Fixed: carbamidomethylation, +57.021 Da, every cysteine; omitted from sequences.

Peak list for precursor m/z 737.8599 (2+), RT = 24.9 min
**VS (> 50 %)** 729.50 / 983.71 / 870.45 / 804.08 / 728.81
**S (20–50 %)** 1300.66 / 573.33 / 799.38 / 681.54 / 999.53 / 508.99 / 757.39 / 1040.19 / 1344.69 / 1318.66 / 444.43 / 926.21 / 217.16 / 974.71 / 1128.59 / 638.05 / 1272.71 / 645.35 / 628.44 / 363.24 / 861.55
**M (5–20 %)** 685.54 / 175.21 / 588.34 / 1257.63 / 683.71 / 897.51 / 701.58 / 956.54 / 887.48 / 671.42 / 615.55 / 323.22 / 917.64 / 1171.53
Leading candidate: LSEEELENARER
Match confidence: very high, 99%
Theoretical neutral mass: 1473.7059 Da
Precursor mass error: -0.5 ppm
Intensity explained: 38%
Backbone bonds with an ion: 9 of 11
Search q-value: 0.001
Fragment matches: 175.21 [y1] | 444.43 [y7++] | 508.99 [y8++] | 573.33 [y9++] | 588.34 [b5] | 628.44 [y5-NH3] | 638.05 [y10++] | 645.35 [y5] | 681.54 [y11++] | 701.58 [b6] | 728.81 [precursor-H2O++] | 887.48 [y7] | 1128.59 [y9-NH3] | 1171.53 [b10] | 1257.63 [y10-NH3] | 1272.71 [a11] | 1300.66 [b11]

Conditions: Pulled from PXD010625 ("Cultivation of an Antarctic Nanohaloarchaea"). Experimental condition: run type: fraction series; organism: Candidatus Nanohaloarchaeum antarcticus with Halorubrum lacusprofundi (enrichment co-culture); material: cells (whole cell protein extract); extract: SDS-PAGE gel slice, in-gel trypsin digest; fraction: gel slice below 52 kDa. Digestion was done with trypsin. The mass spectrometer was Orbitrap Fusion Lumos. Expect fragment mass errors of up to 0.5 m/z.